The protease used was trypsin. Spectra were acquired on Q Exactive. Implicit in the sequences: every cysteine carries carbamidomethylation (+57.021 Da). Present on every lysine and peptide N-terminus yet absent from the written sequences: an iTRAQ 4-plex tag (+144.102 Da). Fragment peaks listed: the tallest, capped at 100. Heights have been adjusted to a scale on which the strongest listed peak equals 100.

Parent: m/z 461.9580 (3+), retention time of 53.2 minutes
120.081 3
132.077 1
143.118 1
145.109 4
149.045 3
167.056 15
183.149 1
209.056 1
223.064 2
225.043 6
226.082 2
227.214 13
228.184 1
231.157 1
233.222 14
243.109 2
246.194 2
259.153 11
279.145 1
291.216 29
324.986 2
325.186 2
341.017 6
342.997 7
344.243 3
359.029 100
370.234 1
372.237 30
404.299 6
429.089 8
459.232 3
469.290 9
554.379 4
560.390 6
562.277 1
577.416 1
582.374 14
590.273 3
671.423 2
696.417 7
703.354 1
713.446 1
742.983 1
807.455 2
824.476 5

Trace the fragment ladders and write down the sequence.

Precursor record: m/z 461.9580 | charge 3+ | neutral mass 1382.852 Da.

y series, C-terminal residue first, counted from water plus a proton (19.018):
y1 291.216: +272.198 = K(+144.10)
y2 404.299: +113.083 = L/I
y ion 560.390: +156.091 = a gap consistent with R, or G + V
From the final y ion to the whole peptide (MH+): 823.47 = a gap, not read here

b series, read from the N-terminus, starting from a proton (1.007):
b1 259.153: +258.146 = N with the terminal +144.10
b2 372.237: +113.084 = L/I
b3 469.290: +97.053 = P
b4 582.374: +113.084 = L/I
b5 696.417: +114.043 = N
b6 824.476: +128.059 = Q

Reading, N- to C-terminus: NLPLNQ(156.091 Da)LK (unresolved stretches are given as masses). I and L are not distinguished.

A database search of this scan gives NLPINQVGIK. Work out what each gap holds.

156.091 = VG (calculated 156.090)
Whole peptide: calculated 1382.849 Da, measured 1382.852.

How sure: 0.99
What each peak is: b(2) = 372.24, y(1) = 291.22, b(4) = 582.37, b(1) = 259.15, b(3) = 469.29, b(5) = 696.42, y(4) = 560.39, y(2) = 404.30, b(6) = 824.48, tag ion = 145.11, a(4) = 554.38, a(2) = 344.24, y(5)-NH3 = 671.42, b(6)-NH3 = 807.46, internal PIN = 325.19, a(1) = 231.16